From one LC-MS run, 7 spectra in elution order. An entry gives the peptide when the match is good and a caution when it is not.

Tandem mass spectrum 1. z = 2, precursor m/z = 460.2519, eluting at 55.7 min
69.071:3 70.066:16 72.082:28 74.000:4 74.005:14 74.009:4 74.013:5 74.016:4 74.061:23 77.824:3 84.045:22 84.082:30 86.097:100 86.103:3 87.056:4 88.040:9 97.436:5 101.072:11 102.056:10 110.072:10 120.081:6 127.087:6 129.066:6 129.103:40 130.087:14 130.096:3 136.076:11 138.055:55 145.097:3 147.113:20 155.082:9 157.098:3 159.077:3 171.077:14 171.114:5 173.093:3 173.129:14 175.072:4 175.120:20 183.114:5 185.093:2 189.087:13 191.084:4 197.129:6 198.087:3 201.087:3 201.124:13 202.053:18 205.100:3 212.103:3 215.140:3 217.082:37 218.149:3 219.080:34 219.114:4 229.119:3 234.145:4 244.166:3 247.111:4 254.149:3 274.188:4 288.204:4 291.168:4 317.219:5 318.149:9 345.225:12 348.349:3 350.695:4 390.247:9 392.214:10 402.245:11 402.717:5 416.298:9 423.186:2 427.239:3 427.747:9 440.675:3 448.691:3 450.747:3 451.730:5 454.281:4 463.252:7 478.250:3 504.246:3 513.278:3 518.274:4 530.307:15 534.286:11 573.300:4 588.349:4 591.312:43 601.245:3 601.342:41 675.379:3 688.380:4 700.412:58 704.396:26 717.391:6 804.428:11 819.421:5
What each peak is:
175.120 y1
288.204 y2
345.225 y3
402.245 y4
530.307 y5
601.342 y6
700.412 y7
219.080 b2
318.149 b3
513.278 y5-NH3
155.082 b2-CH4SO
254.149 b3-CH4SO
191.084 a2
427.747 precursor-CH4SO²⁺
72.082 immonium V
84.045 immonium Q-NH3
86.097 immonium L/I
101.072 immonium Q
Proposed peptide: AM[+15.9949]VAQGGLR isolated at M+1
Certainty: highly likely, 90%
Mods: oxidation on M2

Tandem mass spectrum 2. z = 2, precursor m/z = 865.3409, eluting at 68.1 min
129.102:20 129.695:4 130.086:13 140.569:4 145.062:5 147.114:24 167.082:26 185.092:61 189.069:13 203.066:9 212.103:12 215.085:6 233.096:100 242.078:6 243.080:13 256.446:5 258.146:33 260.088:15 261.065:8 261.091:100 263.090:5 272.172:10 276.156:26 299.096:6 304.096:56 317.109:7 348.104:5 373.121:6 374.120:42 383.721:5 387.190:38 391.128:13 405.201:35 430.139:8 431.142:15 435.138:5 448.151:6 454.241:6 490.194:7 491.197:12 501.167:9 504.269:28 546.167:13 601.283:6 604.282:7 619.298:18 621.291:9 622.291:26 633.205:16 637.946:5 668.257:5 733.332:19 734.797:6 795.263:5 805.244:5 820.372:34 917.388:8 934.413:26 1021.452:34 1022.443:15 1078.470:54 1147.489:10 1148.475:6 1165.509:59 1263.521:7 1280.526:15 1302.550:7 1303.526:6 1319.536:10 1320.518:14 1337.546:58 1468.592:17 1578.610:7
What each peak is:
147.114 y1
276.156 y2
405.201 y3
504.269 y4
619.298 y5
733.332 y6
820.372 y7
934.413 y8
1021.452 y9
1078.470 y10
1165.509 y11
1280.526 y12
1337.546 y13
1468.592 y14
734.797 y14²⁺
261.091 b2
795.263 b8
129.102 y1-H2O
130.086 y1-NH3
258.146 y2-H2O
387.190 y3-H2O
601.283 y5-H2O
917.388 y8-NH3
1147.489 y11-H2O
1148.475 y11-NH3
1263.521 y12-NH3
1319.536 y13-H2O
1320.518 y13-NH3
243.080 b2-H2O
374.120 b3-H2O
431.142 b4-H2O
546.167 b5-H2O
633.205 b6-H2O
233.096 a2
145.062 SG internal
189.069 MG internal
203.066 DS internal
242.078 GDS-H2O internal
260.088 GDS internal
263.090 MM internal
304.096 MGD internal
317.109 SND internal
391.128 MGDS internal
435.138 MMGD internal
Proposed peptide: EMMGDSGSNSNDVEEK isolated at M+1
Certainty: almost certain, 99%
Mods: none

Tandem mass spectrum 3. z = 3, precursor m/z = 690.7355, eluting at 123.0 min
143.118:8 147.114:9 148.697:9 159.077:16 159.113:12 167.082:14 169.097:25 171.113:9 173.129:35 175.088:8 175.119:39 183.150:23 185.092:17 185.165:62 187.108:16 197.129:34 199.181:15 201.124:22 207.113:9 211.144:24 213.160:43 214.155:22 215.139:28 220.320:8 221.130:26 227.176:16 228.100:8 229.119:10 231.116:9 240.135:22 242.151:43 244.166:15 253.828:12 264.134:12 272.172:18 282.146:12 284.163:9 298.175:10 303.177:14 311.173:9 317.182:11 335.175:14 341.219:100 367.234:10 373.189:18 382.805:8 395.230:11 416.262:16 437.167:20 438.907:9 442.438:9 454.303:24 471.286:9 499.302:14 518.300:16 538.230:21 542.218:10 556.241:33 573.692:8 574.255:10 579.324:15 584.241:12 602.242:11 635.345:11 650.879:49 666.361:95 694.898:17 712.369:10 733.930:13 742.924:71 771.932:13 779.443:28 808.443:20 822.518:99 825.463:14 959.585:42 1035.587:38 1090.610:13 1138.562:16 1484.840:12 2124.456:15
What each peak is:
175.119 y1
272.172 y2
499.302 y4
822.518 y7
959.585 y8
1090.610 y9
650.879 y11²⁺
1484.840 y13
742.924 y13²⁺
808.443 y14²⁺
213.160 b2
341.219 b3
454.303 b4
185.165 a2
264.134 PSP-H2O internal
282.146 PSP internal
298.175 SPI internal
373.189 QLM internal
395.230 PSPI internal
Proposed peptide: VIQLMPSPIMHPLILNPR isolated at M+1
Certainty: highly likely, 90%
Mods: none

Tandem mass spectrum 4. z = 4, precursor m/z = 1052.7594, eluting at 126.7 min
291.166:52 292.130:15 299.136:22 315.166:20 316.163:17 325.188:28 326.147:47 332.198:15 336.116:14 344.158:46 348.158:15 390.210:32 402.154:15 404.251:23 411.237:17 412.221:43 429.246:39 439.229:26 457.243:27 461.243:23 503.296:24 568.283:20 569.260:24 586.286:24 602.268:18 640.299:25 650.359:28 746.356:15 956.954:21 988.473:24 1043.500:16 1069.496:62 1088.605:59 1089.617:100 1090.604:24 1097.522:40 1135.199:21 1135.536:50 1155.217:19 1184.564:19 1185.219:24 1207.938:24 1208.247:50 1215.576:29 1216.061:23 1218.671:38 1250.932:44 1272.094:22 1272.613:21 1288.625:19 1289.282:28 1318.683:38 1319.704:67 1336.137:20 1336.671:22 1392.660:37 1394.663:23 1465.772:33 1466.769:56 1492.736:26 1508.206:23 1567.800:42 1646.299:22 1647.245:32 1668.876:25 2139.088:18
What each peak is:
291.166 y3
404.251 y4
1392.660 y12
746.356 y13²⁺
1069.496 y18²⁺
1272.094 y21²⁺
1336.137 y22²⁺
1508.206 y25²⁺
1135.536 y28³⁺
1184.564 y29³⁺
1208.247 y30³⁺
344.158 b4
457.243 b5
586.286 b6
326.147 b4-H2O
439.229 b5-H2O
569.260 b6-NH3
640.299 b7-NH3
316.163 a4
429.246 a5
315.166 NSL internal
332.198 AFI internal
348.158 EAF internal
461.243 LEAF internal
Proposed peptide: AANSLEAFIFETQDKLYQ[+0.9840]PEYQEVSTEEQREEISGK
Certainty: about even, 50%
Competing matches: AANSLEAFIFETQDKLYQPEYQEVSTEEQREEISGK isolated at M+1 (less likely, 30%); other (less likely, 20%)
The extra dalton could be deamidation or an isotope peak.

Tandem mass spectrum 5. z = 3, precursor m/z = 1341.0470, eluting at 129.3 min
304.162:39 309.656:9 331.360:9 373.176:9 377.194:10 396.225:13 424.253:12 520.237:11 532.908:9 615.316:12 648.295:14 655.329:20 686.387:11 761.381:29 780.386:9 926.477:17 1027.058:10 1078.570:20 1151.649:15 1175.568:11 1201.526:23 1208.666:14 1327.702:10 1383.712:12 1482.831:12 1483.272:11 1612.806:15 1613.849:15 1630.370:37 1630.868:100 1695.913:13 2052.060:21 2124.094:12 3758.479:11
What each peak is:
304.162 y2
926.477 y8
1151.649 y10
1613.849 y14
2124.094 y19
1383.712 y26²⁺
1630.868 y31²⁺
520.237 b5
761.381 b7
615.316 b6-H2O
396.225 PQAV internal
Proposed peptide: IFDGSLQPQAVVISNTGAVAPQVDQ[+0.9840]GYLPKPLLSPDER
Certainty: less likely, 35%
Competing matches: IFDGSLQPQAVVISNTGAVAPQVDQGYLPKPLLSPDER isolated at M+1 (less likely, 15%); IFDGSLQPQAVVISN[+0.9840]TGAVAPQVDQGYLPKPLLSPDER (less likely, 5%); other (about even, 45%)
The extra dalton could be deamidation or an isotope peak.

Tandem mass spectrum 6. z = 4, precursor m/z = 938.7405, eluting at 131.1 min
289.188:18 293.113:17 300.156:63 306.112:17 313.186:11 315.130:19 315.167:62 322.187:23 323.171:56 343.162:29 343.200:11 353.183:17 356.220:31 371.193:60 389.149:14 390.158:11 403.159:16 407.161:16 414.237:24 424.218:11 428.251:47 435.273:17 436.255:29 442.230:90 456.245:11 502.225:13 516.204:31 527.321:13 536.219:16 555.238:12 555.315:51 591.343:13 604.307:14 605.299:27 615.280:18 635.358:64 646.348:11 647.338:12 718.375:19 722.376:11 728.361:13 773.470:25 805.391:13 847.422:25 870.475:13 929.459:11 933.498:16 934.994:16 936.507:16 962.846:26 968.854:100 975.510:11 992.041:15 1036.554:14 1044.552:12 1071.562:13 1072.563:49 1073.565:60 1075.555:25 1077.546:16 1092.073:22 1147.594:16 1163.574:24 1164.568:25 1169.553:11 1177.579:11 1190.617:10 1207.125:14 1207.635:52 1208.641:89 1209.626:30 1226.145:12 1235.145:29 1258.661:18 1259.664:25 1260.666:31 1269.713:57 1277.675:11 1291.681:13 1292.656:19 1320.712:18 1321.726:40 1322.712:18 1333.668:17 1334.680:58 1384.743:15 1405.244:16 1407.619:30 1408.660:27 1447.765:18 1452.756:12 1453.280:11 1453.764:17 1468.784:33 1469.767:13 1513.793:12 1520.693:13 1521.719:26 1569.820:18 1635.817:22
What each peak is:
289.188 y3
646.348 y6
1044.552 y10
1269.713 y12
635.358 y12²⁺
1384.743 y13
1513.793 y14
870.475 y16²⁺
934.994 y17²⁺
1092.073 y20²⁺
1235.145 y23²⁺
1291.681 y24²⁺
936.507 y26³⁺
1452.756 y27²⁺
968.854 y27³⁺
300.156 b3
371.193 b4
442.230 b5
555.315 b6
718.375 b7
847.422 b8
1147.594 y21-NH3²⁺
1226.145 y23-H2O²⁺
353.183 b4-H2O
424.218 b5-H2O
343.200 a4
414.237 a5
527.321 a6
315.167 NSL internal
323.171 PPQ internal
356.220 LEL internal
428.251 KAEV internal
436.255 PPQI internal
Proposed peptide: AEVAAIYEPPQIGTQNSLELLEDPKAEVVDEIAAK isolated at M+1
Certainty: highly likely, 85%
Competing matches: other (less likely, 15%)
Mods: none

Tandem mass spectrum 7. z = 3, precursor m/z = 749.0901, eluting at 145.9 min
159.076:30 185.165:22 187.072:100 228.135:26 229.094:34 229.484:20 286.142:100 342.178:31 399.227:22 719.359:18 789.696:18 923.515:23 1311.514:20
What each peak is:
923.515 y16²⁺
187.072 b2
286.142 b3
399.227 b4
159.076 a2
228.135 LN internal
229.094 NN internal
342.178 LNN internal
Proposed peptide: DAVLLNNIVQNFGMLDLVKK isolated at M+1
Certainty: about even, 60%
Competing matches: other (about even, 40%)

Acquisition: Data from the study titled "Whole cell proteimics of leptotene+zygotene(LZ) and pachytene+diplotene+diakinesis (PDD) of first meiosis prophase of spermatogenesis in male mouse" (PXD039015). Biological source: Mus musculus. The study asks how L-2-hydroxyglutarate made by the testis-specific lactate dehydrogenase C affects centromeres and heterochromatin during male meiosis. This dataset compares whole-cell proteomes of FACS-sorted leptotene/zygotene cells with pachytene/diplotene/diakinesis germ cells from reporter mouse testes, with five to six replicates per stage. Cleavage enzyme: trypsin. Peptides were fragmented with HCD and the spectra were recorded on Q Exactive Plus.